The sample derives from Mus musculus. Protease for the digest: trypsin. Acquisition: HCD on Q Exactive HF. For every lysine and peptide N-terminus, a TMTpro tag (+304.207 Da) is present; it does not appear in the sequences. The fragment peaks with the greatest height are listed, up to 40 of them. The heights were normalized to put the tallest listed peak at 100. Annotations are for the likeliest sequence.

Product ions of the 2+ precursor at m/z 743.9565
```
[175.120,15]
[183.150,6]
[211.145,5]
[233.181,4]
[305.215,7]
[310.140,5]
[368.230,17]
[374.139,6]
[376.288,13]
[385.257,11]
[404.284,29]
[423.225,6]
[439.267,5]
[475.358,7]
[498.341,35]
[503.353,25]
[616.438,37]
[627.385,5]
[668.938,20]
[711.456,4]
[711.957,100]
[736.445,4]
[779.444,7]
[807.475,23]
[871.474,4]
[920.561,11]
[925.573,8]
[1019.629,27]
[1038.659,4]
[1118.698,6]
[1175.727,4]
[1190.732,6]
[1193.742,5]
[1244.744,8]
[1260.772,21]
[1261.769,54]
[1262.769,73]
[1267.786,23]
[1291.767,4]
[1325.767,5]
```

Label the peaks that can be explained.
  175.12 y1
  385.26 y3
  498.34 y4
  627.39 y5
  871.47 y7
  404.28 b1
  503.35 b2
  616.44 b3
  368.23 y3-17
  807.48 y7-64
  920.56 y8-64
  1019.63 y9-64
  925.57 b6-64
  1038.66 b7-64
  376.29 a1
  475.36 a2
  711.96 precursor-64^2+
  374.14 PM[+15.9949]E internal
  305.22 tag ion

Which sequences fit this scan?
VVLPM[+15.9949]ELPIR - 99%

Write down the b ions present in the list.
b1, b2 and b3.